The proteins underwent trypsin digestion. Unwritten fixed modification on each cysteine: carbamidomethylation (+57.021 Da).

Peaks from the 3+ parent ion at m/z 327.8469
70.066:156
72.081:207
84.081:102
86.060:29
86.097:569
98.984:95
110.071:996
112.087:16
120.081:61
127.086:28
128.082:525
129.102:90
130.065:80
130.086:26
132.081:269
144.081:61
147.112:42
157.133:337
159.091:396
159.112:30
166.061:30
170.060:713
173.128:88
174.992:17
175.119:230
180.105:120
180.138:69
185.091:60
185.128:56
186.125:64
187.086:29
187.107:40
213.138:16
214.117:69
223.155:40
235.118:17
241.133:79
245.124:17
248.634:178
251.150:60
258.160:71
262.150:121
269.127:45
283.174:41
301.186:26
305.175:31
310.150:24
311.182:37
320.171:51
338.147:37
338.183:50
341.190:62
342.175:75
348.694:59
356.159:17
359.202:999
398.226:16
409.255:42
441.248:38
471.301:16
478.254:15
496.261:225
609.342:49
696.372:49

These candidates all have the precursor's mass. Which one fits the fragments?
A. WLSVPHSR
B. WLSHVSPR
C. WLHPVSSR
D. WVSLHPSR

D
Matches among the b and y ions: 5 for A, 4 for B, 3 for C and 11 for D.

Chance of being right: 99%
Fragment assignments: 359.202 = y3; 110.071 = immonium H; 86.097 = immonium L/I; 159.091 = immonium W; 175.119 = y1; 496.261 = y4; 72.081 = immonium V; 248.634 = y4(2+); 70.066 = immonium P; 262.150 = y2; 180.105 = y3(2+); 342.175 = y3-17; 258.160 = a2; 341.190 = y3-18; 251.150 = int(LH); 185.091 = int(PS); 348.694 = y6(2+); 320.171 = int(SLH-18); 338.183 = int(SLH); 609.342 = y5; 696.372 = y6; 223.155 = int(LH-28); 187.107 = int(VS); 305.175 = y5(2+); 159.112 = int(VS-28); 235.118 = int(HP); 245.124 = y2-17; 398.226 = y7(2+); 112.087 = immonium R-17; 478.254 = y4-18